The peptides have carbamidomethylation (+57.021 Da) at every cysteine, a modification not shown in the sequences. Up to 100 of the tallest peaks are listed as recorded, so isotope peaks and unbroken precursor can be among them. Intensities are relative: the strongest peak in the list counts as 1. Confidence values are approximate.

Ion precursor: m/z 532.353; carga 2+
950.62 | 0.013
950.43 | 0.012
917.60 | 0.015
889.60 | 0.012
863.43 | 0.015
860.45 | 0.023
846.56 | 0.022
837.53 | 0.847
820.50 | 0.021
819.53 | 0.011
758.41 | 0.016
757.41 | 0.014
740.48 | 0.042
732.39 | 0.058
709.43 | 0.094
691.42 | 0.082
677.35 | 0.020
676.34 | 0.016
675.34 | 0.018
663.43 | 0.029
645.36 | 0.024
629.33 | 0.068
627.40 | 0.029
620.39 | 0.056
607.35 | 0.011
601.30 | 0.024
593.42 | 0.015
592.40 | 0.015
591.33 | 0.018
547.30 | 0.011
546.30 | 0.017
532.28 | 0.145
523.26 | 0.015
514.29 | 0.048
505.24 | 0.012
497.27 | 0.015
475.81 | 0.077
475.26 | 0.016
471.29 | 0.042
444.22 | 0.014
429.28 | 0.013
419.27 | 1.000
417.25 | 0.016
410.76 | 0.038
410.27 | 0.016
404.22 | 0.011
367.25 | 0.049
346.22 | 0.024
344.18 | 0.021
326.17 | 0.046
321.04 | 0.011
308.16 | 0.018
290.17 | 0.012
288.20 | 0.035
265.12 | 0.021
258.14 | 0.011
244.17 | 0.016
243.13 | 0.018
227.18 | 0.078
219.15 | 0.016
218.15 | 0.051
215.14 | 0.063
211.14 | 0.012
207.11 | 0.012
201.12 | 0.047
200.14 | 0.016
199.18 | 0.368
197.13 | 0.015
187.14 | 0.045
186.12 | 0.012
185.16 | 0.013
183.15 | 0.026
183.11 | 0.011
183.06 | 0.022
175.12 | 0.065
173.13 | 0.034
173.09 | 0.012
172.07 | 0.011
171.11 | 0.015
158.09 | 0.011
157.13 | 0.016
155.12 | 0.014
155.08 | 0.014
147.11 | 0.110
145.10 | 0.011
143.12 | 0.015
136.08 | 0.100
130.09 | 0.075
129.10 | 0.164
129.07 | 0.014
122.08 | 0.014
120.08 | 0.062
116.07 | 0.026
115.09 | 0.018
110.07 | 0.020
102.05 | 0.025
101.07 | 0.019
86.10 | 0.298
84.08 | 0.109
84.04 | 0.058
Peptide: LLPLRPGVAK [near certain, 99%]
Mods: none | Molecular formula: C50H90N14O11 | Theoretical neutral mass: 1062.6913 Da | Cleavages seen: 7 of 9 | Neutral mass: 1062.691 Da | Residues the ladder does not order: P6-V8
Peak labels: immonium K-NH3 (84.08); immonium L/I (86.10); y1-H2O+ (129.10); y1-NH3+ (130.09); VA-CO internal (143.12); y1+ (147.11); PG internal (155.08); VA internal (171.11); LP-CO internal (183.15); a2+ (199.18); y2-H2O+ (200.14); y2-NH3+ (201.12); LP internal (211.14); y2+ (218.15); b2+ (227.18); b5-H2O++ (288.20); PLR internal (367.25); y8-NH3++ (410.76); y8++ (419.27); y5+ (471.29); y9++ (475.81); b5+ (593.42); PLRPGV internal (620.39); y6+ (627.40); y7+ (740.48); y8-NH3+ (820.50); y8+ (837.53); b8+ (846.56); a9+ (889.60); b9+ (917.60); y9+ (950.62)

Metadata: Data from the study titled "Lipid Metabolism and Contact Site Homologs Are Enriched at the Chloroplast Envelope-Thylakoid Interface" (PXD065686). Source species: Lathyrus oleraceus. Pea chloroplasts were lysed, and membranes were separated on discontinuous then continuous sucrose gradients. Fractions were TCA-precipitated, gel-loaded and digested in-gel with trypsin. Peptides were run by nano-LC-MS/MS on a CSH C18 column with an Orbitrap Eclipse and searched with Mascot. Sample details: material: chloroplast membrane fraction; extract: sucrose gradient membrane fraction, in-gel tryptic digest. Protease for the digest: trypsin. Spectrometer: Orbitrap Eclipse.